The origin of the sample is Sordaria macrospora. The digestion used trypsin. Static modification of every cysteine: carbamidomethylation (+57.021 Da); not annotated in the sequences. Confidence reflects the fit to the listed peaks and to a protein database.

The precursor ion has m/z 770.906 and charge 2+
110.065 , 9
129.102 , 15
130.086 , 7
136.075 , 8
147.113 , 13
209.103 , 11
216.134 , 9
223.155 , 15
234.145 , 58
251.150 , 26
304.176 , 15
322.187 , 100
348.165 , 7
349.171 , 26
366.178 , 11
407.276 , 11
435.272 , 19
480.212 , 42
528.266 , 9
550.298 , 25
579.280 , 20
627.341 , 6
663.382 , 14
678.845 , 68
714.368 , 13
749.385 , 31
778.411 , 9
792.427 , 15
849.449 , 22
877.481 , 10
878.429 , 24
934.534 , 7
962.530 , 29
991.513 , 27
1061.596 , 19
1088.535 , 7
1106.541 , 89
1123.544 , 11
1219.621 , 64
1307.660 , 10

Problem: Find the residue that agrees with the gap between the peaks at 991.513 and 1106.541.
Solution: Gap: 115.028 | Match: aspartate (D) | Residue mass: 115.027

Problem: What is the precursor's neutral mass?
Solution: M = (m/z − 1.00728) × 2 = 1539.797 Da.

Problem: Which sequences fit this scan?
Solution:
* LAHLDLEGLVMDSK	99%

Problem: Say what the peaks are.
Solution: 129.102 = y(1)-H2O, 130.086 = y(1)-NH3, 147.113 = y(1), 209.103 = internal AH, 216.134 = y(2)-H2O, 223.155 = internal HL-CO, 234.145 = y(2), 251.150 = internal HL, 304.176 = b(3)-H2O, 322.187 = b(3), 349.171 = y(3), 366.178 = internal HLD, 407.276 = a(4), 435.272 = b(4), 480.212 = y(4), 550.298 = b(5), 579.280 = y(5), 663.382 = b(6), 678.845 = y(12)++, 714.368 = y(13)++, 749.385 = y(7), 792.427 = b(7), 849.449 = b(8), 878.429 = y(8), 934.534 = a(9), 962.530 = b(9), 991.513 = y(9), 1061.596 = b(10), 1088.535 = y(10)-H2O, 1106.541 = y(10), 1219.621 = y(11), 1307.660 = b(12)